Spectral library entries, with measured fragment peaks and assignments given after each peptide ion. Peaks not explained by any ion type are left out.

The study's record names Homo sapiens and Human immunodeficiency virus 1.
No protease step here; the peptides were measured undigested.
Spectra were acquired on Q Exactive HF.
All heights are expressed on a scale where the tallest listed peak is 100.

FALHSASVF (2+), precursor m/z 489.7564
72.081 44 imm(V)
86.097 19 imm(L/I)
110.071 9 imm(H)
120.081 97 imm(F)
131.081 2 SA-CO internal
159.077 2 SA internal
159.113 3 SV-CO internal
166.086 100 y_1
187.108 2 SV internal
191.118 5 a_2
219.113 3 b_2
225.098 3 HS internal
251.150 3 LH internal
265.155 5 y_2
296.135 2 HSA internal
383.167 1 HSAS internal
441.261 4 a_4
469.256 7 b_4
538.277 2 b_5-H2O
556.288 6 b_5
599.330 3 a_6
609.314 5 b_6-H2O
627.325 6 b_6
686.362 4 a_7
696.346 22 b_7-H2O
714.357 14 b_7
785.431 7 a_8
795.415 6 b_8-H2O
813.425 2 b_8
Chance of being right: 99%

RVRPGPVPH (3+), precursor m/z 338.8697
72.081 10 imm(V)
110.071 44 imm(H)
156.077 35 y_1
235.119 8 y_2-H2O
253.129 13 y_2
395.251 5 b_3-NH3
412.277 4 b_3
549.325 3 b_5-NH3
566.351 11 b_5
603.324 3 y_6
635.412 2 a_6
646.377 2 b_6-NH3
663.404 6 b_6
734.476 48 a_7
762.472 62 b_7
831.531 6 a_8
842.498 2 b_8-NH3
859.526 25 b_8
1014.594 100 p
Chance of being right: 99%